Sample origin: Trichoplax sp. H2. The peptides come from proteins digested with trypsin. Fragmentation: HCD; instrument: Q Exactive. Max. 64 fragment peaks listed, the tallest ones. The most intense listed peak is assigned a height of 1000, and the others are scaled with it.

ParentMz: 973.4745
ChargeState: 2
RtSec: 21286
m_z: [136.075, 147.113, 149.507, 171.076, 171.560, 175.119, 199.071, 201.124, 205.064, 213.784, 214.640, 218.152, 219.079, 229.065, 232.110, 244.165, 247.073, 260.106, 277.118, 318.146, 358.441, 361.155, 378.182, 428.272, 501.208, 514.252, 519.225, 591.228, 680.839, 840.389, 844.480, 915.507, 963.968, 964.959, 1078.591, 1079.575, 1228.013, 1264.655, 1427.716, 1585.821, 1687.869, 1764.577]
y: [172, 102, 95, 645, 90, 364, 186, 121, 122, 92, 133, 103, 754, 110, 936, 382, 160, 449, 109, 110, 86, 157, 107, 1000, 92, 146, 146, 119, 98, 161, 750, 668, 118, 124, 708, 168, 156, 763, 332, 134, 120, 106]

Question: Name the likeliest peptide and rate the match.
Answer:
1. C(cam)VTGTYWYAPSLSELAK [high, 99%]

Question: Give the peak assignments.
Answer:
Imm-Y: 136.075
y1: 147.113
y2-NH3: 201.124
y2: 218.152
a2: 232.110
b2: 260.106
b3: 361.155
b5-H2O: 501.208
internal PSLSE: 514.252
b5: 519.225
y8: 844.480
y9: 915.507
parent-NH3++: 964.959
y10: 1078.591
y11: 1264.655
y12: 1427.716
y14: 1585.821

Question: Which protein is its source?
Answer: Dyp-type peroxidase (TRIADDRAFT_20245, B3RLX2, Trichoplax adhaerens), residues 280 to 296.

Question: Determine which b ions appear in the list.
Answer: b2, b3 and b5.

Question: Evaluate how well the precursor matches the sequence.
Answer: From the calculated m/z, 973.4719, an error of +2.7 ppm follows.

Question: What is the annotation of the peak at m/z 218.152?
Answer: The peak at m/z 218.152 belongs to y2, i.e. the last 2 residues (AK), charge 1+.